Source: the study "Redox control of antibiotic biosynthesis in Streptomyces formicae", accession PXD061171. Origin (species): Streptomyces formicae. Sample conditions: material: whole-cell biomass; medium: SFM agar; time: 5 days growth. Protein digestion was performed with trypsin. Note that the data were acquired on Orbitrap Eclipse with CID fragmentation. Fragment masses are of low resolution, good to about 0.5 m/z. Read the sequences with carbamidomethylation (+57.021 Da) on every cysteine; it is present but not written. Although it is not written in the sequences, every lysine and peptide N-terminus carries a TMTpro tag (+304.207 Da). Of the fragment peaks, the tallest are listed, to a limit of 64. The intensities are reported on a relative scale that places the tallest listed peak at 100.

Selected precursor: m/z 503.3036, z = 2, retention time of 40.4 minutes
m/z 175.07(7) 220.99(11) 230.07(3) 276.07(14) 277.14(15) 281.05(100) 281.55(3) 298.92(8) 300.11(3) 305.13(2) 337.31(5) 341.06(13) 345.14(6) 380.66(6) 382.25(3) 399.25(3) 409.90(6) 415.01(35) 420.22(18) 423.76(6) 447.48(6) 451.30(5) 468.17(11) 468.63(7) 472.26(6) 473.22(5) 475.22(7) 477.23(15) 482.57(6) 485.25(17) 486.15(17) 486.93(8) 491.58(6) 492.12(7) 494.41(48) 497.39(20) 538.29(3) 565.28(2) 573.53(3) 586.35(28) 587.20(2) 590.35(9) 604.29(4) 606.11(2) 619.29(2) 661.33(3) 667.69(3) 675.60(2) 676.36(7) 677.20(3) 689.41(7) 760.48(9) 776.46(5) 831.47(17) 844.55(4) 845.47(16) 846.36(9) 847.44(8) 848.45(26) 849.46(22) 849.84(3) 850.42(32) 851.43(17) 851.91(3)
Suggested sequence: DAVVAAR, 0.55 / DGLAVAR, 0.25
Interpreted peaks, assuming the first: 175.07 y1; 399.25 y4-NH3; 420.22 b1; 494.41 precursor-H2O++; 586.35 y6; 587.20 y6 isotope; 590.35 b3; 689.41 b4; 760.48 b5; 831.47 b6